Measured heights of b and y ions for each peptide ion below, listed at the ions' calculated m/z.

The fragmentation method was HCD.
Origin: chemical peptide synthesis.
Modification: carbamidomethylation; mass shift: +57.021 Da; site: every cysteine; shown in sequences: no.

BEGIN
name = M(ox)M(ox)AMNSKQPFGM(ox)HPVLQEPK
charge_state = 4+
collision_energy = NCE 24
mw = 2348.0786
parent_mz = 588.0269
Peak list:
698.358:100 y12++
685.677:34 y18+++
405.740:25 y7++
244.166:23 y2
465.908:17 y12+++
661.997:17 y17+++
477.696:16 b8++
826.326:13 b7
810.472:11 y7
295.078:11 b2
702.647:9 b18+++
576.298:9 y10++
734.688:7 y19+++
618.317:6 y16+++
762.387:6 y13++
698.231:6 b6
770.314:6 b13++
649.832:5 y11++
614.351:5 y5
513.879:5 b13+++
497.156:4 b4
611.199:4 b5
366.115:4 b3
659.633:3 b17+++
508.594:3 y13+++
413.666:2 b7++
474.269:2 y8++
END

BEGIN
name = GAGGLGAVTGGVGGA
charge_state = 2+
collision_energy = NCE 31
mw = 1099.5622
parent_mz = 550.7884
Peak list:
204.098:100 y3
147.076:99 y2
518.257:71 y7
798.410:65 b11
897.479:38 b12
356.193:32 b5
417.209:31 y6
617.325:29 y8
484.251:26 b7
243.109:22 b4
129.066:21 b2
303.166:18 y4
583.320:16 b8
684.367:16 b9
186.087:14 b3
360.188:14 y5
741.389:13 b10
END

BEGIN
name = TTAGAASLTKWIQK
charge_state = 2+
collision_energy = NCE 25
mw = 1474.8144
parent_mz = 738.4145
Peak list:
637.367:100 y12++
1074.631:59 y9
1003.594:52 y8
275.171:41 y2
601.848:40 y11++
1202.689:39 y11
1201.658:36 b12
803.477:31 y6
574.335:28 y4
147.113:27 y1
687.891:27 y13++
1273.726:22 y12
916.561:22 y7
203.103:19 b2
1329.716:17 b13
388.255:16 y3
1088.573:16 b11
702.430:16 y5
402.198:15 b5
331.161:14 b4
473.235:14 b6
1145.668:12 y10
902.494:10 b10
537.819:9 y9++
573.338:7 y10++
774.399:6 b9
560.267:6 b7
673.352:4 b8
601.332:4 b12++
274.140:3 b3
544.790:3 b11++
665.362:2 b13++
502.300:2 y8++
END

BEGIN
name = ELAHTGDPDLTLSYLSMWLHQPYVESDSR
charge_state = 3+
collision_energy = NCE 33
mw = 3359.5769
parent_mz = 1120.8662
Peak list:
952.437:100 y8
262.151:60 y2
1217.555:36 y10
1080.496:34 y9
724.326:25 b7
451.230:22 b4
552.278:16 b5
1330.639:15 y11
1516.718:13 y12
1319.136:11 y22++
464.210:10 y4
175.119:10 y1
609.281:10 y10++
609.299:10 b6
593.253:9 y5
1049.489:8 y17++
1049.490:8 b10
1150.537:7 b11
936.406:6 b9
824.383:6 y13++
692.321:6 y6
855.384:5 y7
675.830:4 b13++
226.119:3 b4++
END

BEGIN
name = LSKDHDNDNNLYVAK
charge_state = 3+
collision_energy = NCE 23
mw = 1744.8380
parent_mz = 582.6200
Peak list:
583.278:100 y10++
816.884:14 y14++
773.368:8 y13++
764.855:5 b13++
463.204:5 b8++
480.282:5 y4
348.669:4 b6++
218.150:4 y2
633.789:3 b11++
800.374:3 b14++
715.321:3 b12++
593.366:3 y5
147.113:3 y1
821.452:3 y7
405.691:2 b7++
201.123:2 b2
709.321:2 y12++
520.226:2 b9++
707.409:2 y6
317.218:2 y3
936.479:2 y8
1050.521:2 y9
651.807:1 y11++
525.764:1 y9++
696.331:1 b6
581.304:1 b5
354.208:1 y6++
810.374:1 b7
925.401:1 b8
444.245:1 b4
291.156:1 b5++
411.229:1 y7++
END

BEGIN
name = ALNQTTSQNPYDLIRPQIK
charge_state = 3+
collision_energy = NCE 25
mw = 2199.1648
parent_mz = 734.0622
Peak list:
887.478:100 y15++
836.954:80 y14++
786.431:34 y13++
1008.529:34 y17++
951.508:27 y16++
678.885:22 y11++
621.864:21 y10++
185.128:18 b2
299.171:14 b3
1242.720:13 y10
742.915:12 y12++
641.409:9 y5
528.278:9 b5
427.230:8 b4
485.308:8 y4
867.577:7 y7
982.604:5 y8
754.493:4 y6
147.113:3 y1
434.292:3 y7++
629.325:2 b6
260.197:2 y2
1145.668:2 y9
1356.763:2 y11
844.416:2 b8
END

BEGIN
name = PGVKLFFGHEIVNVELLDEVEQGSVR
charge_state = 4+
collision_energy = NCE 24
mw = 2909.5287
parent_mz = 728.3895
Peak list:
833.951:100 b15++
675.342:98 y6
890.493:85 b16++
418.241:51 y4
774.410:44 y7
719.896:42 b13++
546.299:42 y5
1018.480:35 y9
556.303:34 b15+++
1069.070:30 b19++
769.430:29 b14++
713.049:25 b19+++
903.453:24 y8
175.119:23 y1
593.998:22 b16+++
631.693:20 b17+++
1004.549:20 b18++
947.035:19 b17++
670.035:17 b18+++
566.286:16 y10++
361.219:14 y3
387.709:11 y7++
843.439:10 y15++
662.874:10 b12++
1118.604:10 b20++
338.175:10 y6++
274.187:9 y2
1131.564:8 y10
886.469:8 y23+++
613.340:7 b11++
509.744:7 y9++
1183.126:7 b21++
789.086:7 b21+++
708.031:7 y19+++
513.289:6 b14+++
622.828:6 y11++
273.653:5 y5++
480.266:5 b13+++
452.230:4 y8++
END

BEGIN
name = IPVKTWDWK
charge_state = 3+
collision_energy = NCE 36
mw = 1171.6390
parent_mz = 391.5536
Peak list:
333.192:100 y2
735.346:42 y5
147.113:34 y1
448.219:30 y3
863.441:29 y6
634.298:22 y4
962.509:9 y7
432.224:5 y6++
211.144:3 b2
530.285:1 y8++
END

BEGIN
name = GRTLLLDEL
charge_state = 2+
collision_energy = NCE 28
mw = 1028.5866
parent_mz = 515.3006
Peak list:
769.457:100 b7
898.499:70 b8
654.430:58 b6
541.346:48 b5
132.102:44 y1
261.145:10 y2
428.262:8 b4
376.171:7 y3
327.719:5 b6++
385.232:5 b7++
489.255:4 y4
END

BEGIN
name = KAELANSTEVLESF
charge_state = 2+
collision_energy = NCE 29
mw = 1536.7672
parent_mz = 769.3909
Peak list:
253.118:100 y2
1043.537:94 b10
944.468:59 b9
166.086:53 y1
1156.621:41 b11
522.272:28 b10++
1285.663:25 b12
472.738:16 b9++
578.814:14 b11++
382.161:12 y3
513.303:11 b5
686.851:9 b13++
442.266:8 b4
495.245:8 y4
643.335:7 b12++
815.426:6 b8
627.346:6 b6
714.378:5 b7
329.182:4 b3
594.313:3 y5
200.139:2 b2
723.356:1 y6
END

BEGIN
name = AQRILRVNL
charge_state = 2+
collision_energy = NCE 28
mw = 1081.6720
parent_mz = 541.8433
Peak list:
727.482:100 y6
476.296:71 b8++
369.740:63 b6++
614.398:55 y5
356.204:54 b3
200.103:47 b2
246.145:40 y2
501.314:36 y4
132.102:25 y1
582.372:24 b5
345.213:23 y3
442.295:23 y7++
419.275:17 b7++
469.288:16 b4
506.325:14 y8++
END

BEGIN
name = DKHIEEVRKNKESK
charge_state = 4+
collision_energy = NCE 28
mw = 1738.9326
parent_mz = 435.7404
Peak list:
499.611:100 y12+++
147.113:54 y1
453.925:47 y11+++
623.841:33 y10++
502.939:26 b12+++
559.320:24 y9++
234.145:23 y2
381.188:20 b3
373.216:18 y9+++
330.201:17 y8+++
244.129:14 b2
END

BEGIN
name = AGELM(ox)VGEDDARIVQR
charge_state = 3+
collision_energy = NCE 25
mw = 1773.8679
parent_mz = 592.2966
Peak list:
579.797:100 y10++
702.849:90 y12++
629.331:74 y11++
759.391:42 y13++
371.738:24 y6++
258.108:23 b3
518.228:14 b5
617.296:11 b6
371.193:10 b4
823.912:9 y14++
852.423:8 y15++
129.066:8 b2
486.765:7 y8++
551.286:6 y9++
429.251:4 y7++
1033.414:4 b10
303.178:1 y2
175.119:1 y1
END